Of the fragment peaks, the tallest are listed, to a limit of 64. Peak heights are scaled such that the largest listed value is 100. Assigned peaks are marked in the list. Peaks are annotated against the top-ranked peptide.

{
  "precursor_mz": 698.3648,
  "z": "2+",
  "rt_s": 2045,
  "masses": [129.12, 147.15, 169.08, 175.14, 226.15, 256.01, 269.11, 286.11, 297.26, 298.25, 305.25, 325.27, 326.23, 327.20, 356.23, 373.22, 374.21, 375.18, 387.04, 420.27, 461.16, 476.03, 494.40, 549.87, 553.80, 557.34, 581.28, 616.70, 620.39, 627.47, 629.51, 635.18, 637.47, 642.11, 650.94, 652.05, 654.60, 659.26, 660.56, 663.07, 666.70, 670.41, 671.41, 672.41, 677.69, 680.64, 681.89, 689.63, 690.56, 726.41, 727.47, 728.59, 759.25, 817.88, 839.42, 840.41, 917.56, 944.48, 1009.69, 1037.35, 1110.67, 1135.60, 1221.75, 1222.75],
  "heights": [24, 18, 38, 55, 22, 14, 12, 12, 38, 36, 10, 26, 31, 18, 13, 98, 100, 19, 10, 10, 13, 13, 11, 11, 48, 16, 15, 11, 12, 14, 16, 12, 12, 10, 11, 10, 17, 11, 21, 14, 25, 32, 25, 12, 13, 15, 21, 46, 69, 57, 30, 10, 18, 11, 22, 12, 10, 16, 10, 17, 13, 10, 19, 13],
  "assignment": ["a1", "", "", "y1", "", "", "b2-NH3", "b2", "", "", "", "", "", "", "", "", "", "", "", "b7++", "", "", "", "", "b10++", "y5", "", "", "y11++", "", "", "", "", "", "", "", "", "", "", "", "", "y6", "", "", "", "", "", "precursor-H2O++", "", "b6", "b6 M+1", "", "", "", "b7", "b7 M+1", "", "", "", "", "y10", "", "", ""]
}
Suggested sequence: REPVEDIPAVDR
Estimated confidence: 99%
Alternatives: none found
Modified residues: none; Molecular formula: C59H98N18O21; Monoisotopic mass: 1394.7154 Da; Mass error: -0.2 ppm; Matched intensity: 28%; Cleavages seen: 6 of 11; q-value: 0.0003; From protein: Transmembrane protein (TGME49_222300, S8GU09); Observed mass: 1394.715 Da; Order taken from the database: P3-D6, P8-V10

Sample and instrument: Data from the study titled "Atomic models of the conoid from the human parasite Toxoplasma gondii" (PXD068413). The biological source of the sample is Toxoplasma gondii. Cleaved with trypsin. Mass spectrometer: Orbitrap Eclipse. Fragments were measured at unit resolution, so match them within 0.5 m/z.